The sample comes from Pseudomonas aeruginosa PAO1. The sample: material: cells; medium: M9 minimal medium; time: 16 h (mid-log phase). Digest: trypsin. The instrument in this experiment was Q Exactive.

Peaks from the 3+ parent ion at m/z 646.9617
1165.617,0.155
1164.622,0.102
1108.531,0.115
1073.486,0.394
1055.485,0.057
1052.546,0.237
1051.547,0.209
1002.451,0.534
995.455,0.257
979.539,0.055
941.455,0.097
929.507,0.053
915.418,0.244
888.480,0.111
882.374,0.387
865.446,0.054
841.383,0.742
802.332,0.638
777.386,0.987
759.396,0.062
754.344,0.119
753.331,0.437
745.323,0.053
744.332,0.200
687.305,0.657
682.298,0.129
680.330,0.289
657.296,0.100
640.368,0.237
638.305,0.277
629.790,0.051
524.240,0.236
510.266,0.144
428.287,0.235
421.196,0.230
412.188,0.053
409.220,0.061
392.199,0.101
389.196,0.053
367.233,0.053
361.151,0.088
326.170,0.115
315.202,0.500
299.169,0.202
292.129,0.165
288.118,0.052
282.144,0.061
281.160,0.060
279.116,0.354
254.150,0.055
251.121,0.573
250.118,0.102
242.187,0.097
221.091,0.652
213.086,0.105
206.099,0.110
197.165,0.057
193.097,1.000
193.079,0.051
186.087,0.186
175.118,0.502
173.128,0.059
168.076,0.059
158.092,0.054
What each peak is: [(158.092, "y1-NH3"), (175.118, "y1"), (251.121, "a2"), (279.116, "b2"), (288.118, "TEG internal"), (389.196, "y7-CH4SO^2"), (392.199, "b3"), (409.220, "y3"), (412.188, "y7-H2O^2"), (421.196, "y7^2"), (510.266, "y4"), (657.296, "y5"), (680.330, "y6-CH4SO"), (744.332, "y6"), (777.386, "y7-CH4SO"), (841.383, "y7")]
Sequence: MFITEGAANYPSM[+15.9949]TAYR
Confidence: 99%
Modifications: oxidation on M13 | Molecular formula: C85H127N21O27S2 | Calculated monoisotopic mass: 1937.8652 Da | Explained intensity: 31% | Bonds covered: 8 of 16 | Measured neutral mass: 1937.863 Da | Residues the ladder does not order: M1-F2, T4-Y10, A15-Y16
Likely also present: KLYTFPDLPAK (2+, m/z 646.87): b2 242.187, y3 315.202, y4 428.287, y6 640.368, b7 865.446, y8 888.480, y9 1051.547, y10 1164.622